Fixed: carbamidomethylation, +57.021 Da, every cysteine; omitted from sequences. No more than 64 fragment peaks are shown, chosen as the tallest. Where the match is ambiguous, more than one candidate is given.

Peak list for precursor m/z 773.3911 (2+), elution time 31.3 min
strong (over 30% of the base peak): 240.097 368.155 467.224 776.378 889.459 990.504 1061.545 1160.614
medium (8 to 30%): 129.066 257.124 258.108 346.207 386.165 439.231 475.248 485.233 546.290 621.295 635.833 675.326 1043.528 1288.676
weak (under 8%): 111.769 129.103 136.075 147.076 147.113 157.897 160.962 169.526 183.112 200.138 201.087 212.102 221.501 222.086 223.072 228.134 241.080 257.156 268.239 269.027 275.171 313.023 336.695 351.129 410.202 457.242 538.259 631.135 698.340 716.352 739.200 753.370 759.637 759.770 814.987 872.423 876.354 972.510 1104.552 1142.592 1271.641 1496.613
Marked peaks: 129.103 y1-H2O; 147.113 y1; 200.138 int QV-CO; 201.087 int EA; 228.134 int QV; 240.097 b2-H2O; 241.080 b2-NH3; 257.124 int QQ; 258.108 b2; 275.171 y2; 346.207 y3; 368.155 b3-H2O; 386.165 b3; 457.242 y4-H2O; 467.224 b4-H2O; 475.248 y4; 485.233 b4; 538.259 b5-H2O; 546.290 y5; 635.833 y12-H2O^2+; 675.326 y6; 753.370 b7-NH3; 776.378 y7; 872.423 y8-NH3; 889.459 y8; 972.510 y9-H2O; 990.504 y9; 1043.528 y10-H2O; 1061.545 y10; 1142.592 y11-H2O; 1160.614 y11; 1271.641 y12-NH3; 1288.676 y12
Peptide matches:
1) EQQVATLTEAEAQK	0.99
PTMs: none
Theoretical neutral mass: 1544.7682 Da
Share of listed intensity explained: 85%
Backbone bonds with an ion: 12 of 13
Protein's organism: Homo sapiens

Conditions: Sample source (organism): Homo sapiens. Fragmentation method: HCD.